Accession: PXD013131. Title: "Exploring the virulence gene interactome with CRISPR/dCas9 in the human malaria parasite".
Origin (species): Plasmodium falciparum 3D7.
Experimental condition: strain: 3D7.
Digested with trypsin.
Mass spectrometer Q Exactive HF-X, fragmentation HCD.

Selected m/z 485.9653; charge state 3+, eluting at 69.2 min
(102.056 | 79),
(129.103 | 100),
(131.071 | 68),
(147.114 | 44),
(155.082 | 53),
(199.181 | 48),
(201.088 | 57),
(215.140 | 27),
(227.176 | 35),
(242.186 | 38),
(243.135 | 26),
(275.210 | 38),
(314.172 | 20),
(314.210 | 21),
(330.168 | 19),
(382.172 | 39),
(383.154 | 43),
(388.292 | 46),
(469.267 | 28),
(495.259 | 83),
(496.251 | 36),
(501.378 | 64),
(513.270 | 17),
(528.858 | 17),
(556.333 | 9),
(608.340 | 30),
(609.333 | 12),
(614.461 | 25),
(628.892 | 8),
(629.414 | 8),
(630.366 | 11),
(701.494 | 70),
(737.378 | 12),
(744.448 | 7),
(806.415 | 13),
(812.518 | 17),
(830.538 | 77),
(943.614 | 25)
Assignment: QAAELLESIILKK [secure]
Mods: none
Mass error: +2.2 ppm
Explained intensity: 83%
Backbone bonds with an ion: 10 of 12
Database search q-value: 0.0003
Protein's organism: Plasmodium falciparum
Measured neutral mass: 1454.874 Da
Residues the ladder does not order: Q1-A2, A3-E4
Peak identities: 129.103 (y1-H2O), 495.259 (b5-H2O), 102.056 (immonium E), 830.538 (y7), 701.494 (y6), 501.378 (y4), 201.088 (AE internal), 199.181 (LL-CO internal), 388.292 (y3), 147.114 (y1), 383.154 (b4-NH3), 382.172 (b4-H2O), 242.186 (LK internal), 275.210 (y2), 227.176 (LL internal), 608.340 (b6-H2O), 215.140 (EL-CO internal), 243.135 (EL internal), 943.614 (y8), 614.461 (y5), 314.210 (SII internal), 314.172 (AEL internal), 330.168 (LES internal), 513.270 (b5), 528.858 (y9++), 812.518 (y7-H2O), 609.333 (b6-NH3), 737.378 (b7-H2O), 628.892 (y11++)